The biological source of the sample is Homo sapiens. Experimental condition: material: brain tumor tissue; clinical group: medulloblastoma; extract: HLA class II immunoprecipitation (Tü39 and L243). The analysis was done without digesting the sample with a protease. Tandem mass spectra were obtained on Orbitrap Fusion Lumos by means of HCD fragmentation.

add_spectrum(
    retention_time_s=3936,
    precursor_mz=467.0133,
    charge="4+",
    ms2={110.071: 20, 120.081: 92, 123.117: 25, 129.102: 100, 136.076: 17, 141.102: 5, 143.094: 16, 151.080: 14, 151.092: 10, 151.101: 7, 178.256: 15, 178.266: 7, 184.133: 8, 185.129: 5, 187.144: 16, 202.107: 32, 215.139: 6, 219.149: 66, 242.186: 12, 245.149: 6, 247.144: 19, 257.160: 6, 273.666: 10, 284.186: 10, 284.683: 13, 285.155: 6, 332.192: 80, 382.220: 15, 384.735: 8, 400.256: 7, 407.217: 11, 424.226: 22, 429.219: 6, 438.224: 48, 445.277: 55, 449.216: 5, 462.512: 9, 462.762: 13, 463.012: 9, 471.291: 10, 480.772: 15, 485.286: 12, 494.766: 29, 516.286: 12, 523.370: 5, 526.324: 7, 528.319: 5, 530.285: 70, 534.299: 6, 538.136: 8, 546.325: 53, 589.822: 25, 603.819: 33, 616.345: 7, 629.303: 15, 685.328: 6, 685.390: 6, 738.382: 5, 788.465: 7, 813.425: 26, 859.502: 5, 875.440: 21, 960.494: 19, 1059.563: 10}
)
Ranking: {"FVKEFSHIAFLTIKGAG": "99%"}
Modifications: none
Mass error: -0.3 ppm
Explained intensity: 57%
Bond coverage: 9 of 16
Source protein: Lysosomal protective protein (CTSA, P10619)
Protein positions: 440-456
Observed mass: 1864.024 Da
Order not fixed by the main ion series: F1-V2, K3-S6, K14-G17
Peak assignments: {"Imm-H": 110.071, "Imm-F": 120.081, "int. IA": 185.129, "int. LT-28": 187.144, "int. LT": 215.139, "a2": 219.149, "int. IK": 242.186, "b2": 247.144, "int. KGA": 257.160, "y6^2": 273.666, "y4": 332.192, "int. TIKG": 400.256, "b7-18^2": 429.219, "b7^2": 438.224, "y5": 445.277, "parent-18^4": 462.512, "parent-17^4": 462.762, "parent-17^4+i": 463.012, "b8^2": 494.766, "y6-18": 528.319, "b9^2": 530.285, "y6": 546.325, "b10^2": 603.819, "b6": 738.382, "y8-18": 788.465, "b7": 875.440, "b9": 1059.563}